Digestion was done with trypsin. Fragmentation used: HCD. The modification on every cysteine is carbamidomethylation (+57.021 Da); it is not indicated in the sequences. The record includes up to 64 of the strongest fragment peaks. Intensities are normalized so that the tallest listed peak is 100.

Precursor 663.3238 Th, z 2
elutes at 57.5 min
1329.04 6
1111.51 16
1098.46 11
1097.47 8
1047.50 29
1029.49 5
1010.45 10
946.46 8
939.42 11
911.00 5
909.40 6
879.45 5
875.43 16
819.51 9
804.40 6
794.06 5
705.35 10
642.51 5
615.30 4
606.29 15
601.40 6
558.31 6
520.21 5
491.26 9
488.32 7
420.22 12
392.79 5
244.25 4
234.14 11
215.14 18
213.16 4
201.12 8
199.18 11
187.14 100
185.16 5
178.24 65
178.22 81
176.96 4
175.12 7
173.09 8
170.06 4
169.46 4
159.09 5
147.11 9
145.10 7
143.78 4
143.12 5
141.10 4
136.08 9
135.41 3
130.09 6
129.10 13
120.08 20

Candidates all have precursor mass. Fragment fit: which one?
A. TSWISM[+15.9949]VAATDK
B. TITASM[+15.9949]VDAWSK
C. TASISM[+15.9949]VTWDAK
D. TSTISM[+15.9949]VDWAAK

TITASM[+15.9949]VDAWSK, choice B. Count of matched b and y ions: 1 for A, 10 for B, 2 for C and 1 for D.

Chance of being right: 0.99
Ion assignments: a2 = 187.14, y10-CH4SO = 1047.50, b2 = 215.14, y10 = 1111.51, y8-CH4SO = 875.43, y5 = 606.29, y1-H2O = 129.10, y3 = 420.22, y8 = 939.42, y2 = 234.14, y9 = 1010.45, y6 = 705.35, y1 = 147.11, y4 = 491.26, y9-CH4SO = 946.46, y1-NH3 = 130.09, immonium W = 159.09